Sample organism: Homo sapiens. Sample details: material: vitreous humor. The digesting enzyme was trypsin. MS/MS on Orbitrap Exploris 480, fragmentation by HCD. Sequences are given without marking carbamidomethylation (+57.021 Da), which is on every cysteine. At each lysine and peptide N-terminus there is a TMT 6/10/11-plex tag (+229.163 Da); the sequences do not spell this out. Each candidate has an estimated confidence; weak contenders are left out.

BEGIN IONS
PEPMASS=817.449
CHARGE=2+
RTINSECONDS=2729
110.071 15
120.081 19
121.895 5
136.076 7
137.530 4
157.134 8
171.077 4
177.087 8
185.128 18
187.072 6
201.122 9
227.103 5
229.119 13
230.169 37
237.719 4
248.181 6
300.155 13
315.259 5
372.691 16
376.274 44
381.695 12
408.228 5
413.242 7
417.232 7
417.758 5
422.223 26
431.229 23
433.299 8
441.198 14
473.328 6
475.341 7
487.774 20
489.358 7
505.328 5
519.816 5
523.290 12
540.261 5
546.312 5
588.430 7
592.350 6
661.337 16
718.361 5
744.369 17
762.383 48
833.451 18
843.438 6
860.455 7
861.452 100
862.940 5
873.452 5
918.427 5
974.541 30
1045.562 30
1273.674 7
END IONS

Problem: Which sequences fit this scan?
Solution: STQDTVIALDALSA - very strong, 99%

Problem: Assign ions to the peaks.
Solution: 177.09 y2; 230.17 tag ion; 300.16 ALD internal; 413.24 IALD internal; 546.31 b3; 661.34 b4; 744.37 b5-H2O; 762.38 b5; 833.45 a6; 843.44 b6-H2O; 861.45 b6; 974.54 b7; 1045.56 b8; 1273.67 b10

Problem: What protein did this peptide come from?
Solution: Complement C4-A (C4A, P0C0L4), residues 1301 to 1314 (shared; other genes: 1).